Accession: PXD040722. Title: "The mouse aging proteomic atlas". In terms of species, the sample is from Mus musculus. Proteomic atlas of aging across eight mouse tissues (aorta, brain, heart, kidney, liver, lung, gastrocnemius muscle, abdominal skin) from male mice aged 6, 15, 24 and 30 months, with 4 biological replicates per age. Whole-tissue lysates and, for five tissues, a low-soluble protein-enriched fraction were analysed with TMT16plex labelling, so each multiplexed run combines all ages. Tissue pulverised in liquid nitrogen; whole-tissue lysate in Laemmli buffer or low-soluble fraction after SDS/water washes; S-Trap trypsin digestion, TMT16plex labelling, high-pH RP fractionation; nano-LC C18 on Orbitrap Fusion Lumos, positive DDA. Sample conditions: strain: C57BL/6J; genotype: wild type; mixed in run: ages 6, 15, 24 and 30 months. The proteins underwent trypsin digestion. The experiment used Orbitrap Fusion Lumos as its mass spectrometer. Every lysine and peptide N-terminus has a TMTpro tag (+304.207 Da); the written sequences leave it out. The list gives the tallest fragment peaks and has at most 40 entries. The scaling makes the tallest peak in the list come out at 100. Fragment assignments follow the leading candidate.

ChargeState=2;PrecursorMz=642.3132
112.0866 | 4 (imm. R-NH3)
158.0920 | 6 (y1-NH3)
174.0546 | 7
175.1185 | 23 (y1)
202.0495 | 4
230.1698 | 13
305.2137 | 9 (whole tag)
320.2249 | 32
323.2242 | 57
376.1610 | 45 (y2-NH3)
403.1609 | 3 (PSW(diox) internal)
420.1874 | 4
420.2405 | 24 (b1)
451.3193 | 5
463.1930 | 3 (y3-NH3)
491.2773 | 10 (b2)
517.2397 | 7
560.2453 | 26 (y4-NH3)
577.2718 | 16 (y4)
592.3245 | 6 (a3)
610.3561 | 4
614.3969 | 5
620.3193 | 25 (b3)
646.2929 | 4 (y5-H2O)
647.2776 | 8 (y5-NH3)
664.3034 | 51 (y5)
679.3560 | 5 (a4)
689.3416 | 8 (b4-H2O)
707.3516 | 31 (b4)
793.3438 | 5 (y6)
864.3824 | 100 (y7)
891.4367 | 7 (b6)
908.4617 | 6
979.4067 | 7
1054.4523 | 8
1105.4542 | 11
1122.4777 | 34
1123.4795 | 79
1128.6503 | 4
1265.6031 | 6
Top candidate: DAESPSW(diox)R, probability 90%
Modified residues: dioxidation on W7; Precursor mass error: +0.3 ppm; Bond coverage: 6 of 7; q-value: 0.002; Measured neutral mass: 1282.612 Da